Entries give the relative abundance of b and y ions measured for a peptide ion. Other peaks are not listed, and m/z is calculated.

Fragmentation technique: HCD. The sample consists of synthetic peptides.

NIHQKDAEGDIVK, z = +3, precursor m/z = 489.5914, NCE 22
147.113/0.090[y(1)] 228.134/0.100[b(2)] 246.181/0.030[y(2)]
359.265/0.050[y(3)] 365.193/0.060[b(3)] 368.690/0.090[b(6)++]
404.209/0.060[b(7)++] 468.730/0.060[b(8)++] 487.761/0.020[y(9)++]
531.314/0.080[y(5)] 551.791/0.110[y(10)++] 554.755/0.170[b(10)++]
611.297/0.140[b(11)++] 620.320/1.000[y(11)++] 660.356/0.070[y(6)]
660.831/0.090[b(12)++] 676.862/0.030[y(12)++] 731.393/0.080[y(7)]
846.420/0.040[y(8)] 974.515/0.010[y(9)]

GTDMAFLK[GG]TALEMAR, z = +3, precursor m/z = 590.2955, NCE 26
159.076/0.190[b(2)] 175.119/0.060[y(1)] 246.156/0.060[y(2)]
274.103/0.210[b(3)] 310.165/0.090[y(5)++] 377.197/0.210[y(3)]
396.208/0.040[y(7)++] 405.144/0.050[b(4)] 476.181/0.160[b(5)]
489.739/0.020[b(8)++] 506.239/0.590[y(4)] 517.277/0.440[y(8)++]
540.263/0.030[b(9)++] 573.819/0.380[y(9)++] 575.782/0.030[b(10)++]
619.323/1.000[y(5)] 623.249/0.100[b(6)] 647.353/0.520[y(10)++]
682.871/0.510[y(11)++] 690.360/0.410[y(6)] 736.333/0.120[b(7)]
748.392/0.270[y(12)++] 762.365/0.020[b(13)++] 791.408/0.630[y(7)]
805.905/0.580[y(13)++] 978.471/0.070[b(8)] 1033.546/0.130[y(8)]
1079.519/0.020[b(9)] 1146.630/0.050[y(9)] 1150.556/0.070[b(10)]

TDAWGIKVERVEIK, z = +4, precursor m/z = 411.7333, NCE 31
147.113/0.320[y(1)] 217.082/0.140[b(2)] 260.197/0.290[y(2)]
288.119/0.010[b(3)] 322.708/0.020[y(5)++] 387.229/0.040[y(6)++]
390.912/0.270[y(10)+++] 436.764/0.100[y(7)++] 452.938/0.300[y(11)+++]
476.617/0.200[y(12)+++] 500.811/0.320[y(8)++] 514.959/0.200[y(13)+++]
531.220/0.010[b(5)] 557.353/0.100[y(9)++] 585.864/1.000[y(10)++]
628.343/0.020[b(11)++] 644.409/0.030[y(5)] 678.904/0.380[y(11)++]
714.422/0.020[y(12)++] 773.452/0.080[y(6)] 872.520/0.130[y(7)]
1000.615/0.060[y(8)] 1170.720/0.010[y(10)]

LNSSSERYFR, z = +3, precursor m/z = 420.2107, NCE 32
175.119/0.150[y(1)] 228.134/0.060[b(2)] 321.180/0.110[y(4)++]
322.187/0.030[y(2)] 385.701/0.030[y(5)++] 429.217/0.080[y(6)++]
472.733/0.120[y(7)++] 485.251/0.080[y(3)] 516.249/0.730[y(8)++]
573.270/1.000[y(9)++]

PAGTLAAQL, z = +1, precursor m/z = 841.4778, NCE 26
169.097/0.030[b(2)] 226.119/0.110[b(3)] 260.160/0.060[y(2)]
327.166/0.290[b(4)] 331.198/0.050[y(3)] 402.235/0.050[y(4)]
440.250/0.500[b(5)] 511.287/1.000[b(6)] 515.319/0.110[y(5)]
582.325/0.890[b(7)] 616.366/0.030[y(6)] 673.388/0.090[y(7)]
710.383/0.880[b(8)] 744.425/0.030[y(8)]

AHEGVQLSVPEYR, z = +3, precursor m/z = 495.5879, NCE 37
175.119/0.160[y(1)] 209.103/0.180[b(2)] 282.642/0.250[y(4)++]
311.651/0.040[b(6)++] 338.146/0.090[b(3)] 338.182/0.480[y(2)]
395.167/0.140[b(4)] 467.225/0.120[y(3)] 494.236/0.370[b(5)]
564.278/1.000[y(4)] 622.294/0.300[b(6)] 663.346/0.100[y(5)]
735.378/0.070[b(7)] 750.378/0.190[y(6)] 822.410/0.030[b(8)]
863.462/0.060[y(7)]

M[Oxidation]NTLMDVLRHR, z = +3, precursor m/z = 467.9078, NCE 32
175.119/0.620[y(1)] 234.643/0.020[y(3)++] 262.086/0.180[b(2)]
291.185/0.040[y(4)++] 312.178/0.080[y(2)] 340.719/0.820[y(5)++]
363.133/0.060[b(3)] 398.233/0.330[y(6)++] 463.753/1.000[y(7)++]
520.295/0.960[y(8)++] 570.819/0.890[y(9)++] 627.840/0.480[y(10)++]
795.458/0.020[y(6)] 926.499/0.020[y(7)]

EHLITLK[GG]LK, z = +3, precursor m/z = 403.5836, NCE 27
147.113/0.240[y(1)] 251.671/0.020[y(3)++] 260.197/0.520[y(2)]
267.109/0.430[b(2)] 297.666/0.030[b(5)++] 308.213/0.030[y(4)++]
380.193/0.580[b(3)] 493.277/0.370[b(4)] 502.335/1.000[y(3)]
594.325/0.320[b(5)] 615.419/0.330[y(4)] 707.409/0.080[b(6)]
716.466/0.120[y(5)]

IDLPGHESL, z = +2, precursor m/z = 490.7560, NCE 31
110.071/0.110[immonium H] 132.102/0.110[y(1)] 229.118/0.470[b(2)]
320.158/0.120[y(6)++] 342.202/0.090[b(3)] 485.235/0.160[y(4)]
542.257/0.120[y(5)] 639.310/1.000[y(6)] 752.394/0.320[y(7)]
867.421/0.100[y(8)]

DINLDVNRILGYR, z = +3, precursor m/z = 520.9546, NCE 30
175.119/0.020[y(1)] 229.118/0.080[b(2)] 343.161/0.050[b(3)]
395.204/0.020[y(3)] 446.262/0.030[y(7)++] 495.796/0.130[y(8)++]
508.288/0.020[y(4)] 553.309/0.240[y(9)++] 609.851/0.210[y(10)++]
621.372/0.010[y(5)] 666.873/1.000[y(11)++]

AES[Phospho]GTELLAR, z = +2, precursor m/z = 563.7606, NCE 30
175.119/0.390[y(1)] 201.087/0.820[b(2)] 246.156/0.790[y(2)]
351.711/0.020[y(6)++] 359.240/0.940[y(3)] 368.085/0.210[b(3)]
472.324/0.910[y(4)] 526.154/0.030[b(5)] 528.242/0.060[y(9)++]
601.367/1.000[y(5)] 655.197/0.020[b(6)] 702.414/0.460[y(6)]
759.436/0.800[y(7)] 926.434/0.660[y(8)]

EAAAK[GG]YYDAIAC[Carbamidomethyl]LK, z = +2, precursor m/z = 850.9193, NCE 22
147.113/0.050[y(1)] 201.087/0.040[b(2)] 260.197/0.080[y(2)]
272.124/0.090[b(3)] 343.161/0.090[b(4)] 420.228/0.150[y(3)]
477.242/0.030[y(8)++] 491.265/0.300[y(4)] 585.299/0.340[b(5)]
604.349/0.090[y(5)] 641.309/0.010[b(11)++] 675.386/0.160[y(6)]
679.842/0.310[y(10)++] 715.361/0.450[y(11)++] 721.324/0.020[b(12)++]
748.362/0.180[b(6)] 750.879/0.510[y(12)++] 777.867/0.010[b(13)++]
786.398/0.080[y(13)++] 790.413/0.220[y(7)] 911.426/0.080[b(7)]
953.476/0.510[y(8)] 1026.453/0.080[b(8)] 1097.490/0.040[b(9)]
1116.539/1.000[y(9)] 1210.574/0.150[b(10)] 1281.611/0.050[b(11)]
1358.677/0.190[y(10)] 1429.714/0.070[y(11)] 1441.642/0.030[b(12)]
1500.752/0.020[y(12)] 1554.726/0.030[b(13)]

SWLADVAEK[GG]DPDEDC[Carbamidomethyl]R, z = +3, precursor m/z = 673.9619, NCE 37
175.119/0.080[y(1)] 274.119/0.550[b(2)] 335.150/0.450[y(2)]
387.203/0.060[b(3)] 396.153/0.030[y(6)++] 450.177/0.070[y(3)]
458.240/0.020[b(4)] 573.267/0.020[b(5)] 574.735/0.020[y(8)++]
579.219/0.220[y(4)] 674.775/0.020[y(10)++] 694.246/0.080[y(5)]
791.299/1.000[y(6)] 906.326/0.210[y(7)] 1148.464/0.100[y(8)]
1277.506/0.070[y(9)] 1348.543/0.080[y(10)]